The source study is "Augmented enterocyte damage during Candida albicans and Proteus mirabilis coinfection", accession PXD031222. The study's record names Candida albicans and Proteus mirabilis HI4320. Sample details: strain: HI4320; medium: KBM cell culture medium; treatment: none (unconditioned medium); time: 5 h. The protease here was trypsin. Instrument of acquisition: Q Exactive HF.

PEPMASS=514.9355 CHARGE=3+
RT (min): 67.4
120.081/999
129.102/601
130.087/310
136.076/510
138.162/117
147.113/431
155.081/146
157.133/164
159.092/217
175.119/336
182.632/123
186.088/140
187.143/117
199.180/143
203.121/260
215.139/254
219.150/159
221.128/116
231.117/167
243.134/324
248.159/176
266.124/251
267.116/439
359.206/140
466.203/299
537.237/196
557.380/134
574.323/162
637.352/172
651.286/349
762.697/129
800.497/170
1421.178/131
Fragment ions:
- y1, 147.11
- y2, 248.16
- y5, 637.35
- b2, 266.12
- b4, 466.20
- b5, 537.24
- b6, 651.29
- y1-H2O, 129.10
- y1-NH3, 130.09
- imm F, 120.08
Candidate: HQAEANAAIEIFTK
ID confidence: confident, 99%
Molecular formula: C68H107N19O22
Precursor mass error: +0.6 ppm
Explained intensity: 45%
Bond coverage: 7 of 13
From protein: Transcription termination/antitermination protein NusA (nusA, B4F2B8)
Position in protein: 355-368